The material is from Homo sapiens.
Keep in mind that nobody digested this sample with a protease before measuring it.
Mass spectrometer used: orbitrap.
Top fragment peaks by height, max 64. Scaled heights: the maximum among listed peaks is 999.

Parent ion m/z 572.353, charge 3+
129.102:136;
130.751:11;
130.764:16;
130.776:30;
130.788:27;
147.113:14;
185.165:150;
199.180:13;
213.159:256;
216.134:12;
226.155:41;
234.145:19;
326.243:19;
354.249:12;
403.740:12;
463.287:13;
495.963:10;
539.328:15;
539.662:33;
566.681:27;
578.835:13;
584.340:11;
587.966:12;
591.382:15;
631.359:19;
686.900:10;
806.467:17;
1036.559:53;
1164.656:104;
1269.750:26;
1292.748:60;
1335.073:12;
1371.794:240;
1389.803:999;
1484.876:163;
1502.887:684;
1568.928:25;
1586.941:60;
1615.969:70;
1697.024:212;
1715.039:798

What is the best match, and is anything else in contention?
VLLPKKTESQKTKSK
Estimated probability: 99%
Runners-up: none

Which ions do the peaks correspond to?
129.102: y1-18
147.113: y1
185.165: a2
213.159: b2
216.134: y2-18
226.155: internal-PK
234.145: y2
326.243: b3
354.249: internal-PKK
403.740: y7^2+
463.287: y4
539.328: y14^3+
566.681: precursor-17^3+
584.340: internal-PKKTE
591.382: y5
806.467: y7
1036.559: y9
1164.656: y10
1292.748: y11
1371.794: y12-18
1389.803: y12
1484.876: y13-18
1502.887: y13
1568.928: b14
1615.969: y14
1715.039: precursor